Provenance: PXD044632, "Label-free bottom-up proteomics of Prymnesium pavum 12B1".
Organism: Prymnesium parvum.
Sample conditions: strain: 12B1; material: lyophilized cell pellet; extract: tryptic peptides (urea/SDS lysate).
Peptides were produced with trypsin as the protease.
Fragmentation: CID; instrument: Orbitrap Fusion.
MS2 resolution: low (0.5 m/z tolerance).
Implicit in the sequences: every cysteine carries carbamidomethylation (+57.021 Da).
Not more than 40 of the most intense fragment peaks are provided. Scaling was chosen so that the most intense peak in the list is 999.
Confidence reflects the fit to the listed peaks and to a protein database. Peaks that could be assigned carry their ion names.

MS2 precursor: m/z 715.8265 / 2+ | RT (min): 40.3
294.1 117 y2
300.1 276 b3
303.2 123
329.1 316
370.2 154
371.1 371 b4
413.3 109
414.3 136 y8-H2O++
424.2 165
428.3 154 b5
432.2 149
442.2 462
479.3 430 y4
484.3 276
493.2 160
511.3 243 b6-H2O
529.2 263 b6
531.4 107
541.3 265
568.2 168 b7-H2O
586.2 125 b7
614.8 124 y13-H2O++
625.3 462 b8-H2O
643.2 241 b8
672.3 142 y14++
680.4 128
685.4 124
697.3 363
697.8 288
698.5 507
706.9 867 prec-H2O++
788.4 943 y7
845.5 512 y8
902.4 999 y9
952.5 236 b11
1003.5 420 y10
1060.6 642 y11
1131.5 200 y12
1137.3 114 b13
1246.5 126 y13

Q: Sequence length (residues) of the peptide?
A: 15 residues.

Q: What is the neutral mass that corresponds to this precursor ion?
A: That works out to 1429.638 Da: (m/z − 1.00728) × 2.

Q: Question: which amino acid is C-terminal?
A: The residue is lysine (K).

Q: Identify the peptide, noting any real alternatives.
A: SPDAGTGGPPDGQFK (very high)